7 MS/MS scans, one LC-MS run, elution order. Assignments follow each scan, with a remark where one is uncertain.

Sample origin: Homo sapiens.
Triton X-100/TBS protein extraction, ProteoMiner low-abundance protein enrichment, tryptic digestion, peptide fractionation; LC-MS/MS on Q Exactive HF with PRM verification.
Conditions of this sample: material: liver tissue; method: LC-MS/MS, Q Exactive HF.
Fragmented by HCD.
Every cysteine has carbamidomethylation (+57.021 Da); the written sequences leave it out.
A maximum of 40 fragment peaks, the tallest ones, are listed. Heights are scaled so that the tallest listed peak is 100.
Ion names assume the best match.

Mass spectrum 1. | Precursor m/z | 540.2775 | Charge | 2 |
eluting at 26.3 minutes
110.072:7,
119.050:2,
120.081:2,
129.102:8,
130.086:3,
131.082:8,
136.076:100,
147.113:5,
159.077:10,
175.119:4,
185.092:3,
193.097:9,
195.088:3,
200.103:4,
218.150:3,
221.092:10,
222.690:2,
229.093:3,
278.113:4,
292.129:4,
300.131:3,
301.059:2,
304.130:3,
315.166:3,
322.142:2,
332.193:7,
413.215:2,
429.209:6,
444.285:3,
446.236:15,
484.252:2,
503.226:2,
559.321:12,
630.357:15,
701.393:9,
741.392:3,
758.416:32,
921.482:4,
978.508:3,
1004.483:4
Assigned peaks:
147.113 y1 +K
218.150 y2 +A
332.193 y3 +N
446.236 y4 +N
559.321 y5 +I
630.357 y6 +A
701.393 y7 +A
758.416 y8 +G
921.482 y9 +Y
978.508 y10 +G
159.077 b2 +TG
322.142 b3 +Y
129.102 y1-18
130.086 y1-17
315.166 y3-17
429.209 y4-17
741.392 y8-17
304.130 b3-18
503.226 b6-18
131.082 a2
193.097 int GY-28
200.103 int GAA
221.092 int GY
229.093 int NN
278.113 int GYG
292.129 int YGA
300.131 int NNA
413.215 int AINN
136.076 Imm-Y
Sequence: TGYGAAINNAK
Reliability: 99%

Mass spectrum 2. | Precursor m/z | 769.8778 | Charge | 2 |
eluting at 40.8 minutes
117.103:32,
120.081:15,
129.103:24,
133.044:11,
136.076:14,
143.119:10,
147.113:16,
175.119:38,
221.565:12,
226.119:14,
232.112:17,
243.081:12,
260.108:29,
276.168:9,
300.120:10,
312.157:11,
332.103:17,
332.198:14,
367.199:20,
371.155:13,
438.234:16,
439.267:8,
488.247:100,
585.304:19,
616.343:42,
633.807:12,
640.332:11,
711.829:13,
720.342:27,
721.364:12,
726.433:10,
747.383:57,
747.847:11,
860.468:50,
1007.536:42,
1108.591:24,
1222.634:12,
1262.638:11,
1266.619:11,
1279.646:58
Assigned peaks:
175.119 y1 +R
488.247 y4 +PSE
616.343 y5 +K
747.383 y6 +M
860.468 y7 +L
1007.536 y8 +F
1108.591 y9 +T
1222.634 y10 +N
1279.646 y11 +G
640.332 y11(2+)
720.342 y12(2+) +C
260.108 b2 +VC
711.829 y12-17(2+)
232.112 a2
332.103 int CGN
120.081 Imm-F
133.044 Imm-C(cam)
Sequence: VCGNTFLMKPSER
Reliability: 99%

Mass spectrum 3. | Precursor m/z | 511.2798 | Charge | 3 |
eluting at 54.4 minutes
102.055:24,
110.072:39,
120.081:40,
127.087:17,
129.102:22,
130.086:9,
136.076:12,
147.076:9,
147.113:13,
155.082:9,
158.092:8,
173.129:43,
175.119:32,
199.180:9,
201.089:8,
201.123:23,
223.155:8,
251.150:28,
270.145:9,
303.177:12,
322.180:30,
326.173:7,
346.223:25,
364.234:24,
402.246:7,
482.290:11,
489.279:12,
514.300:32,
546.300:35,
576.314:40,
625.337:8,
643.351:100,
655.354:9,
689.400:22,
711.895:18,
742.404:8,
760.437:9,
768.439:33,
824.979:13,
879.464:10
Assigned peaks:
175.119 y1 +R
303.177 y3 +AG
402.246 y4 +V
489.279 y5 +S
546.300 y6 +G
643.351 y7 +P
322.180 y7(2+)
251.150 b2 +HL
364.234 b3 +L
576.314 b5 +PD
689.400 b6 +I
760.437 b7 +A
158.092 y1-17
625.337 y7-18
346.223 b3-18
223.155 a2
127.087 int PG-28
155.082 int PG
201.089 int AE
326.173 int LPD
102.055 Imm-E
110.072 Imm-H
Sequence: HLLPDIAEPGSVAGR
Reliability: 99%

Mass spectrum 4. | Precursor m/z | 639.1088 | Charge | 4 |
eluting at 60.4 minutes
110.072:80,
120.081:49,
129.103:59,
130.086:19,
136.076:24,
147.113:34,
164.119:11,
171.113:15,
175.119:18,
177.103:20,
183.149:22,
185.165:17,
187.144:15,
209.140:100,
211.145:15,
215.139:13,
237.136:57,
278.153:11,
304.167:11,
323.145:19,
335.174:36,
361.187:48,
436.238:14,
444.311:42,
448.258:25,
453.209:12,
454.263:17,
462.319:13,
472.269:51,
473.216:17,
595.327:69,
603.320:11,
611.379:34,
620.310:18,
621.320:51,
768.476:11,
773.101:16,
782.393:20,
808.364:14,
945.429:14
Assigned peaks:
147.113 y1 +K
436.238 y4 +TTS
808.364 y8
945.429 y9 +H
473.216 y9(2+)
773.101 y22(3+)
237.136 b2 +HV
129.103 y1-18
130.086 y1-17
209.140 a2
110.072 Imm-H
Sequence: HVPTLQVLRPGLVVVHAEDGTTSK
Reliability: 60%

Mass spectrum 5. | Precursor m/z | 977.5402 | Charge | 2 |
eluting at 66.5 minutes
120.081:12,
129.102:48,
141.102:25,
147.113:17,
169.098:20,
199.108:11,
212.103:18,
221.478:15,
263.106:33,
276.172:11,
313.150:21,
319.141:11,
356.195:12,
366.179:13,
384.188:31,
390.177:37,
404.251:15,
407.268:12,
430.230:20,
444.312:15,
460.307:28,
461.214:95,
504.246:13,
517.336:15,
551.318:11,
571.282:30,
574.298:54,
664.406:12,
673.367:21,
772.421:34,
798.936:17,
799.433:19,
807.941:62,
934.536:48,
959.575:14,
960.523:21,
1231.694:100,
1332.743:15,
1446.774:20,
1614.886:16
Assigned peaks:
147.113 y1 +K
551.318 y4 +EFK
664.406 y5 +I
1231.694 y10
1332.743 y11 +T
1446.774 y12 +N
772.421 y13(2+) +P
1614.886 y14 +A
807.941 y14(2+)
212.103 b2 +(+43.01)-PA
129.102 y1-18
798.936 y14-18(2+)
799.433 y14-17(2+)
313.150 int PNT
384.188 int APNT
120.081 Imm-F
Sequence: (+43.01)-PAKAPNTPDILEIEFKK
Reliability: 99%

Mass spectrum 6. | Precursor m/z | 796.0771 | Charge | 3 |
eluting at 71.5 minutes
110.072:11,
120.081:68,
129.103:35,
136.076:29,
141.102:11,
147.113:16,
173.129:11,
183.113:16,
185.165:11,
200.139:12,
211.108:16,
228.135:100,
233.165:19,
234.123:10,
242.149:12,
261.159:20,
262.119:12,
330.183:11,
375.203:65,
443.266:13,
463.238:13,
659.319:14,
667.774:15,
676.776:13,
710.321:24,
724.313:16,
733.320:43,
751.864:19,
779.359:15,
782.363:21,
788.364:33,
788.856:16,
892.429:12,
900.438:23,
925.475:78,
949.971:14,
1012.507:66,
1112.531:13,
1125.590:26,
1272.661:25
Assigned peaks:
925.475 y9
463.238 y9(2+)
1012.507 y10 +S
1125.590 y11 +L
1272.661 y12 +F
900.438 y18(2+)
949.971 y19(2+) +V
228.135 b2 +IN
375.203 b3 +F
211.108 b2-17
200.139 a2
233.165 int FL-28
234.123 int NF-28
261.159 int FL
262.119 int NF
110.072 Imm-H
120.081 Imm-F
Sequence: INFLVNNGGGQFLSPAEHISSKG
Reliability: 90%

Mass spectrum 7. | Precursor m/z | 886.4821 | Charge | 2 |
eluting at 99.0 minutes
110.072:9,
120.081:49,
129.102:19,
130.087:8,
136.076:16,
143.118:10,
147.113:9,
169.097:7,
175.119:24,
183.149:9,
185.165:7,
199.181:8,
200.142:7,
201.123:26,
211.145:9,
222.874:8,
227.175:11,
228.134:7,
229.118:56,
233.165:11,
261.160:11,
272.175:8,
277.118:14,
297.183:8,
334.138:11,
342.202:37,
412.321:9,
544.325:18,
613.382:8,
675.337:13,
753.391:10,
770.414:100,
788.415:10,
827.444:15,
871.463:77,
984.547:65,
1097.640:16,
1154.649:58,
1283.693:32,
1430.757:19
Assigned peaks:
175.119 y1 +R
544.325 y5
770.414 y7 +PE
871.463 y8 +T
984.547 y9 +L
1097.640 y10 +L
1154.649 y11 +G
1283.693 y12 +E
1430.757 y13 +F
229.118 b2 +DL
342.202 b3 +L
675.337 b6 +FEG
788.415 b7 +L
753.391 y7-17
201.123 a2
199.181 int LL-28
227.175 int LL
233.165 int LF-28
261.160 int LF
277.118 int FE
334.138 int FEG
120.081 Imm-F
Sequence: DLLFEGLLTPEGAQIR
Reliability: 99%